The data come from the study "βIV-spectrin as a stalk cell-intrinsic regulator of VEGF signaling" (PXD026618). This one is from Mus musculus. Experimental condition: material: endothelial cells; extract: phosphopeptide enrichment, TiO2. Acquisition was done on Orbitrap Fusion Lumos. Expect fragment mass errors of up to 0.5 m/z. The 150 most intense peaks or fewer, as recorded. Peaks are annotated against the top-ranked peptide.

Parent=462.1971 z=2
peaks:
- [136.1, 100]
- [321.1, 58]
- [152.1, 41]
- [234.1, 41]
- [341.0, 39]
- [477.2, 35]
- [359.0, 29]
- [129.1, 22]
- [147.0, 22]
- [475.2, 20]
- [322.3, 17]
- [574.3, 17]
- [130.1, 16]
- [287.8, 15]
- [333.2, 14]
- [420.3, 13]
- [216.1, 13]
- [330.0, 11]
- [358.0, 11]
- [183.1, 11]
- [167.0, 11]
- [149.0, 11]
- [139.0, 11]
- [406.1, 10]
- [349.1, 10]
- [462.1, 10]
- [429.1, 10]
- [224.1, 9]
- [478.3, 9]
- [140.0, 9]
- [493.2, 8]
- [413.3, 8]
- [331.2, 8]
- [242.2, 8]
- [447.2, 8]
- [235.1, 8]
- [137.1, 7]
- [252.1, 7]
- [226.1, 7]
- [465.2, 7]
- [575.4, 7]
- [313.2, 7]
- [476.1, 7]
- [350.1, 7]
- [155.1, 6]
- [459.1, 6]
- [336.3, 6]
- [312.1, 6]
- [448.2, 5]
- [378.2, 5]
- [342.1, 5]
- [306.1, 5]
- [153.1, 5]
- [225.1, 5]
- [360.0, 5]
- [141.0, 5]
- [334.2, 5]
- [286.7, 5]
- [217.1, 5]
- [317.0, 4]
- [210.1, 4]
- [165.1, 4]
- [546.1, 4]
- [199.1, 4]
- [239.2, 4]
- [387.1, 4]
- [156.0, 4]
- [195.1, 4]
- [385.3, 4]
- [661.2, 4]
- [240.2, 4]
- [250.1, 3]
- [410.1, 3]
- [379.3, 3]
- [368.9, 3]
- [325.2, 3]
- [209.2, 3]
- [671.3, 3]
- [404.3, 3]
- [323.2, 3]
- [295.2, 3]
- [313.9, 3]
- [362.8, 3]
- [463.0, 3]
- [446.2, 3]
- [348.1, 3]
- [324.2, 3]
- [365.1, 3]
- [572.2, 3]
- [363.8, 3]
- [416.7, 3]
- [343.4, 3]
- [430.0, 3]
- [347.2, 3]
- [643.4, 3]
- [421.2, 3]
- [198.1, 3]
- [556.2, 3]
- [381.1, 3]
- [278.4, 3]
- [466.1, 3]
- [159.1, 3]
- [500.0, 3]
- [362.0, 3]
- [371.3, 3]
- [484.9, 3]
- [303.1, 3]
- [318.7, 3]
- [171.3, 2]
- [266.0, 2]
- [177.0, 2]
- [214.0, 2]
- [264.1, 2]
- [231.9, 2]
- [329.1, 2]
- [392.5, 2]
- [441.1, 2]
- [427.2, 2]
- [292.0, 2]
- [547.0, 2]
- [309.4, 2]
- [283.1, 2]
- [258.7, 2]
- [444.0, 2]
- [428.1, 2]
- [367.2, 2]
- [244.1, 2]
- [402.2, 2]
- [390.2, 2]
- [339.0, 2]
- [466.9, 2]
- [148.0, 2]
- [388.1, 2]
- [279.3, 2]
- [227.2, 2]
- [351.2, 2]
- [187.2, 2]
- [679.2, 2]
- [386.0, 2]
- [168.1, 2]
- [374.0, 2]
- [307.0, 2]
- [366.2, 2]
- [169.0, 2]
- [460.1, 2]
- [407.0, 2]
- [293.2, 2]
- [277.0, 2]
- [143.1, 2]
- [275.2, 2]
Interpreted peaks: 147.0 y1 | 234.1 y2 | 333.2 y3 | 420.3 y4 | 477.2 y5 | 574.3 y6 | 287.8 y6²⁺ | 183.1 b2 | 129.1 y1-H2O | 216.1 y2-H2O | 252.1 b3-H3PO4 | 349.1 b4-H3PO4 | 429.1 b4-H2O | 406.1 b5-H3PO4 | 493.2 b6-H3PO4 | 155.1 a2 | 407.0 b5-H3PO4 M+1 | 421.2 y4 M+1 | 478.3 y5 M+1 | 575.4 y6 M+1
Matches: {"[Ammonia-loss]-QAS[Phospho]PGSVSK": "99%"}
Mods: ammonia loss on the N-terminus and phosphorylation on S3
Mass error: -0.1 ppm
From protein: Insulin-like growth factor 2 mRNA-binding protein 3 (Igf2bp3, Q9CPN8)
Location: 182-190
Neutral mass: 922.380 Da
Order not shown by the fragments: Q1-A2